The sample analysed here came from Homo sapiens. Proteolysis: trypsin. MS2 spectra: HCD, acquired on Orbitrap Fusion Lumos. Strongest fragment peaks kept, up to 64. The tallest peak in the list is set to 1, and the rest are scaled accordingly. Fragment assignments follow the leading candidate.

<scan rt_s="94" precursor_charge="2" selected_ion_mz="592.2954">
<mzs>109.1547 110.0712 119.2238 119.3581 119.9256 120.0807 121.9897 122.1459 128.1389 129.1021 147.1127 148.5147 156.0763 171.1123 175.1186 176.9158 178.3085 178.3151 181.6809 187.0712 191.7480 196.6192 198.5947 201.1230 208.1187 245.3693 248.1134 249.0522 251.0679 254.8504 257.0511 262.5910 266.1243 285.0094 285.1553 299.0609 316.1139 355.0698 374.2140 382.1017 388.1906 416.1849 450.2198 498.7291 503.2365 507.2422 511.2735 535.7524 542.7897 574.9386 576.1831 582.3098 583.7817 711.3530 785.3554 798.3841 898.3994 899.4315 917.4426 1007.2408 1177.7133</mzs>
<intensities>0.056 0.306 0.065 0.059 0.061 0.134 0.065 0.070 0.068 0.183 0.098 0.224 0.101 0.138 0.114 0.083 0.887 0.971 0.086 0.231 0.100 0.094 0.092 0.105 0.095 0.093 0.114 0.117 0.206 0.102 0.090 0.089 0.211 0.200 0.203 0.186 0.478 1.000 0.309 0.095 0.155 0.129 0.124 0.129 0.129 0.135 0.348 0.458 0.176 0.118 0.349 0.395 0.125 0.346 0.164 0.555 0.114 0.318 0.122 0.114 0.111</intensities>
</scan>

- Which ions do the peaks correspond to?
  175.12 (y1); 374.21 (y4); 511.27 (y5); 582.31 (y6); 711.35 (y7); 798.38 (y8); 899.43 (y9); 450.22 (y9^2); 507.24 (y10^2); 535.75 (y11^2); 171.11 (b2); 285.16 (b3); 498.73 (y10-17^2); 583.78 (precursor-17^2); 266.12 (AHG internal); 110.07 (H immonium)

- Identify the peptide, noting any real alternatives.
  LGNTSEAHGAAR (confidence 0.99)